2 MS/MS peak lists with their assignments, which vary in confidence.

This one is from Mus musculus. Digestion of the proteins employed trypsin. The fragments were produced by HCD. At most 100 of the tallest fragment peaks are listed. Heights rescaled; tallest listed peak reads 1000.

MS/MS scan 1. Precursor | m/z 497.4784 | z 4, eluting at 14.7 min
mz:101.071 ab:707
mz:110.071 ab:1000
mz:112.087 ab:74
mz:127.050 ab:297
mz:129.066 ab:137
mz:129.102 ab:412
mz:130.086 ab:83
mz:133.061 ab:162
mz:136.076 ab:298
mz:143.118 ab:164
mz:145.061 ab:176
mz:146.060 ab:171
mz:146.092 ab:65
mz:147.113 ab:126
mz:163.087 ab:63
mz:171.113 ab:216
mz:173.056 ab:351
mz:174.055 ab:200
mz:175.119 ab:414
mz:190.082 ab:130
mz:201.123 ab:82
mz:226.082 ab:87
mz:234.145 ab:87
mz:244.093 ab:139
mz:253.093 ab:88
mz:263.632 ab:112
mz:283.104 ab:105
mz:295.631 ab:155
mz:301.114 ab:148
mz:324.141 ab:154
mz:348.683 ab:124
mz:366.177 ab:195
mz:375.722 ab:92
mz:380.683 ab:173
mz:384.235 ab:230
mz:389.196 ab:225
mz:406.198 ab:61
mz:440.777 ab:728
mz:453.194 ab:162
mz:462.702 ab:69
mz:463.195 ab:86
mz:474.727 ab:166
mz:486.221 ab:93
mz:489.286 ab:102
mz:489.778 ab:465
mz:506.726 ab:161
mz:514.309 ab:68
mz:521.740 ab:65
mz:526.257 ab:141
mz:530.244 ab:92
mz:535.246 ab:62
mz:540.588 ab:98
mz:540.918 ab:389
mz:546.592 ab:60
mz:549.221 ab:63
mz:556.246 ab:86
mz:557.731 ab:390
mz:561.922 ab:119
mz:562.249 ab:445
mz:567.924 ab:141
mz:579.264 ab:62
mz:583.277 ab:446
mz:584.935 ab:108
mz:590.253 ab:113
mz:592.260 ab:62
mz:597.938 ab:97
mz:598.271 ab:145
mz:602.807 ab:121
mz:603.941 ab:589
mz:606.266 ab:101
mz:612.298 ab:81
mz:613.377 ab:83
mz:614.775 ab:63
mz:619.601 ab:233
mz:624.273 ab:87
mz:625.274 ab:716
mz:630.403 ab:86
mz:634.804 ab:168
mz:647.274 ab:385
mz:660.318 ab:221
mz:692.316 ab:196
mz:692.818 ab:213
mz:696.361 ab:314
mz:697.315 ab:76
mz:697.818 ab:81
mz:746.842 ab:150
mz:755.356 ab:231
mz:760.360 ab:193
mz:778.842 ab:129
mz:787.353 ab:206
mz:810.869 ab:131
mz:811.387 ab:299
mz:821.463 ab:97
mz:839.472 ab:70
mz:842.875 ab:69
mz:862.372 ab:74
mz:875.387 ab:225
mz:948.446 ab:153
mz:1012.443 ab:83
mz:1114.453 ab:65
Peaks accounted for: 175.119 -> y1, 453.194 -> y3, 590.253 -> y4, 295.631 -> y4++, 647.274 -> y5, 324.141 -> y5++, 760.360 -> y6, 380.683 -> y6++, 875.387 -> y7, 1012.443 -> y8, 506.726 -> y8++, 634.804 -> y10++, 692.316 -> y11++, 787.353 -> y12++, 567.924 -> y13+++, 606.266 -> y14+++, 625.274 -> y15+++, 171.113 -> b2, 389.196 -> y3-CH4SO, 526.257 -> y4-CH4SO, 263.632 -> y4-CH4SO++, 583.277 -> y5-CH4SO, 696.361 -> y6-CH4SO, 348.683 -> y6-CH4SO++, 811.387 -> y7-CH4SO, 948.446 -> y8-CH4SO, 474.727 -> y8-CH4SO++, 602.807 -> y10-CH4SO++, 660.318 -> y11-CH4SO++, 755.356 -> y12-CH4SO++, 778.842 -> y12-NH3++, 842.875 -> y13-NH3++, 143.118 -> a2, 301.114 -> internal-GDQ, 366.177 -> internal-HDL, 101.071 -> immonium Q, 110.071 -> immonium H, 112.087 -> immonium R-NH3, 692.818 -> y11++ isotope
Suggested sequence: IGDQW[Trp->Kynurenin]DKQHDLGHM[Oxidation]MR, probability 0.45; alternatively IGDQW[Trp->Kynurenin]DKQHDLGHMM[Oxidation]R, probability 0.40
The site of the modification is ambiguous.

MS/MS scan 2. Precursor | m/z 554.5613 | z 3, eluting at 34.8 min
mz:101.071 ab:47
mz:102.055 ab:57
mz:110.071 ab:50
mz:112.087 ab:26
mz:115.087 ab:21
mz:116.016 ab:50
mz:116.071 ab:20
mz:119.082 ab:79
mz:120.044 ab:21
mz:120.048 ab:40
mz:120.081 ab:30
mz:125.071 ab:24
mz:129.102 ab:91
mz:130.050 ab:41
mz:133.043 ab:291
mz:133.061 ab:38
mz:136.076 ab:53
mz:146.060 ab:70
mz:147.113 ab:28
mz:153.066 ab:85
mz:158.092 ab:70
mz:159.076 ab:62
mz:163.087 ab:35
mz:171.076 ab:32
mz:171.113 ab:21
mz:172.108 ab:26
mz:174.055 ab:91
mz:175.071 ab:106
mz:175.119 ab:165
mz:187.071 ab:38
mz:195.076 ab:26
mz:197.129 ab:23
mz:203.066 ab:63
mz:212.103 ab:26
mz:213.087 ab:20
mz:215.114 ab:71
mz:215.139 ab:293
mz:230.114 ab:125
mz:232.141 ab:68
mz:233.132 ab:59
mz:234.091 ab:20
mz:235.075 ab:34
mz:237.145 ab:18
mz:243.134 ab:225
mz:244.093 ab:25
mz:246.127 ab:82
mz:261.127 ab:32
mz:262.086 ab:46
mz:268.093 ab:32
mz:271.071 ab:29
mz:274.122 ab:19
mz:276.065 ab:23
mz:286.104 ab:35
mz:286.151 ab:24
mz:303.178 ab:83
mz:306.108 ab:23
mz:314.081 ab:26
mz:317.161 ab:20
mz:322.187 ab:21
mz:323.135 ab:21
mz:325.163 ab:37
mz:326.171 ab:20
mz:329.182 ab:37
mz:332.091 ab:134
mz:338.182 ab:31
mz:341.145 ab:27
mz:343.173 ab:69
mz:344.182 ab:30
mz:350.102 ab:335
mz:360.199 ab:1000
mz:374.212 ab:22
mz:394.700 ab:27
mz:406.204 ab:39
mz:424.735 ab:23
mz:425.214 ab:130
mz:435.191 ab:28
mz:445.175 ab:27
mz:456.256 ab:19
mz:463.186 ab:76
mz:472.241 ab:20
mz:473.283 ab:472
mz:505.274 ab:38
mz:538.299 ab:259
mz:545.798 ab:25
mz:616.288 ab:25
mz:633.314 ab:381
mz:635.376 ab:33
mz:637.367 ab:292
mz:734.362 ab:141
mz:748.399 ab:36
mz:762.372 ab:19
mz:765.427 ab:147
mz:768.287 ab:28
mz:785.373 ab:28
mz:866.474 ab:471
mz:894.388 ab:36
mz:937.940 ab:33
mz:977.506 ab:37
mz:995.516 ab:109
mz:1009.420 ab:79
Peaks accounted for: 175.119 -> y1, 232.141 -> y2, 303.178 -> y3, 360.199 -> y4, 473.283 -> y5, 237.145 -> y5++, 633.314 -> y6, 317.161 -> y6++, 734.362 -> y7, 894.388 -> y8, 1009.420 -> y9, 203.066 -> b2, 350.102 -> b3, 463.186 -> b4, 768.287 -> b6, 158.092 -> y1-NH3, 215.114 -> y2-NH3, 286.151 -> y3-NH3, 343.173 -> y4-NH3, 456.256 -> y5-NH3, 616.288 -> y6-NH3, 286.104 -> b3-CH4SO, 332.091 -> b3-H2O, 445.175 -> b4-H2O, 175.071 -> a2, 435.191 -> a4, 171.113 -> internal-IG, 233.132 -> internal-M[Oxidation]I-CO, 234.091 -> internal-C[Carbamidomethyl]T-CO, 235.075 -> internal-SM[Oxidation], 246.127 -> internal-C[Carbamidomethyl]I-CO, 261.127 -> internal-M[Oxidation]I, 262.086 -> internal-C[Carbamidomethyl]T, 274.122 -> internal-C[Carbamidomethyl]I, 276.065 -> internal-DC[Carbamidomethyl], 306.108 -> internal-W[Trp->Kynurenin]D, 112.087 -> immonium R-NH3, 133.043 -> immonium C(cam)
Suggested sequence: DSM[Oxidation]IW[Trp->Kynurenin]DC[Carbamidomethyl]TC[Carbamidomethyl]IGAGR, probability 0.90